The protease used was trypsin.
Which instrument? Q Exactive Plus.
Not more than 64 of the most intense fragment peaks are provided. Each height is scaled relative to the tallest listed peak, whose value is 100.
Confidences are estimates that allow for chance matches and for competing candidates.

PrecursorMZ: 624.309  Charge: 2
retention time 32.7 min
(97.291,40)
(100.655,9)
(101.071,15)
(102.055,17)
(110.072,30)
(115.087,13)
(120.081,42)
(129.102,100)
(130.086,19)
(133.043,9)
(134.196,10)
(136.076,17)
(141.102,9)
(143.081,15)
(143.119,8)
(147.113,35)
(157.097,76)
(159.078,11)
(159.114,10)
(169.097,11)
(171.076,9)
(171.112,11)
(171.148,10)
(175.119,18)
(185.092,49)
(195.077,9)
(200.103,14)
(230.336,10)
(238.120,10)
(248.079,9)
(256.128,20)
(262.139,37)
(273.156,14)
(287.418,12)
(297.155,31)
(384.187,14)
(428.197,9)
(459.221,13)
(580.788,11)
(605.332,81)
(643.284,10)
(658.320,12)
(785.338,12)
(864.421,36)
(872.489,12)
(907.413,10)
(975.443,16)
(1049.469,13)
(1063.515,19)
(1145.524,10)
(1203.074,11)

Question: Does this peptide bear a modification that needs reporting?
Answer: No modifications to list.

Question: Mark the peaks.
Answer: y1 +K 147.113; y2 +D 262.139; y5 +PFV 605.332; y7 +MQ 864.421; y9 +AQ 1063.515; y10++ +P 580.788; b2 +SP 185.092; b3 +A 256.128; b4 +Q 384.187; b6 +MQ 643.284; y1-H2O 129.102; y1-NH3 130.086; b3-H2O 238.120; a2 157.097; int(PA-CO) 141.102; int(PA) 169.097; int(AQ) 200.103; int(PAQ) 297.155; int(PAQM) 428.197; int(PFVD) 459.221; imm. Q 101.071; imm. F 120.081

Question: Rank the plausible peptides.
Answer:
1) SPAQMQPFVDK (almost certain, 99%)